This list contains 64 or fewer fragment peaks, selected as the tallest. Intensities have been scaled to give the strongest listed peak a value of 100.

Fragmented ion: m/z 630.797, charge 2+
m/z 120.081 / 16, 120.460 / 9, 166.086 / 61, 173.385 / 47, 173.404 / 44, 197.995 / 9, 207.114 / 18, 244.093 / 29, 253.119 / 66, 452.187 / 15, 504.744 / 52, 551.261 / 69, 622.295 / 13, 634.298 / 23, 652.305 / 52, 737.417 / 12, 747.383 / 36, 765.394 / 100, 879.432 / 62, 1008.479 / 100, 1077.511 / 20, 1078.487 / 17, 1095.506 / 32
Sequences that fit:
#1 HGQEVTLNESF	secure, 99%
Mods: none | Formula: C54H81N15O20 | Matched intensity: 83% | Backbone bonds with an ion: 7 of 10 | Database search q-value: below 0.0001 | Protein match: AAA ATPase forming ring-shaped complexes (mpa, A0A0D8FXC0) | Taxon: Ferrimicrobium acidiphilum | Neutral mass: 1259.579 Da
Peak assignments: y1 (166.086) | y2 (253.119) | b4 (452.187) | b5 (551.261) | b6 (652.305) | b7 (765.394) | b8 (879.432) | b9 (1008.479) | b9^2 (504.744) | b10 (1095.506) | b6-H2O (634.298) | b7-H2O (747.383) | b10-H2O (1077.511) | b10-NH3 (1078.487) | int. NE (244.093) | imm F (120.081)

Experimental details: The sample is from Ferrimicrobium acidiphilum DSM 19497. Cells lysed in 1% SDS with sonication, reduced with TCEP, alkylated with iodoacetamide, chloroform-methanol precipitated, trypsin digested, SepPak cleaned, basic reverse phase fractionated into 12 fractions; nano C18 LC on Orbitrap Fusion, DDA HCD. Recorded for this sample: run type: fraction series; strain: DSM 19497; material: cells; fraction: basic reverse phase fraction 04. Digestion was done with trypsin. Mass spectrometer Orbitrap Fusion, fragmentation HCD.